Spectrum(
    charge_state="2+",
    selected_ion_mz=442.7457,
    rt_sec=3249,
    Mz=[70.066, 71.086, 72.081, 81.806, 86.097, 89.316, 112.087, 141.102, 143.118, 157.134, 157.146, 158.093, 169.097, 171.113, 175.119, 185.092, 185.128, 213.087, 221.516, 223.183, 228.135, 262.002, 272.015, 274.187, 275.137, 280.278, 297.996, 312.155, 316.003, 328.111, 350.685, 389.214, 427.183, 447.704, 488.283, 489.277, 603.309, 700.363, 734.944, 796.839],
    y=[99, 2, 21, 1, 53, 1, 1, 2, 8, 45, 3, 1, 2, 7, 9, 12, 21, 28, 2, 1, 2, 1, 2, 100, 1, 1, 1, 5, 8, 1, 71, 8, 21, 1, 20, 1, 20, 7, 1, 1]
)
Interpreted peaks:
175.119,y1 +R
274.187,y2 +V
389.214,y3 +D
488.283,y4 +V
603.309,y5 +D
700.363,y6 +P
350.685,y6++
185.128,b2 +LA
158.093,y1-NH3
157.134,a2
141.102,int(AP-CO)
169.097,int(AP)
185.092,int(PD-CO)
213.087,int(PD)
312.155,int(PDV)
427.183,int(PDVD)
70.066,imm P
72.081,imm V
86.097,imm L/I
112.087,imm R-NH3
Leading candidate: LAPDVDVR, 0.99
Mods: none; Molecular formula: C38H65N11O13; Monoisotopic mass: 883.4763 Da; Mass error: +0.6 ppm; Matched intensity: 92%; Backbone bonds with an ion: 6 of 7; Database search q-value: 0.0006; Source protein: Uncharacterized protein (CHLRE_03g179901v5, A0A2K3DXQ3); Residues: 169-176; Species: Chlamydomonas reinhardtii; Order not fixed by the main ion series: L1-A2

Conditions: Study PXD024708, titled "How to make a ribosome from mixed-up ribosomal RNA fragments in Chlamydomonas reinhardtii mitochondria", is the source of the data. Taxonomy: Chlamydomonas reinhardtii. Digest: trypsin. Measurements were performed with Q Exactive as the instrument.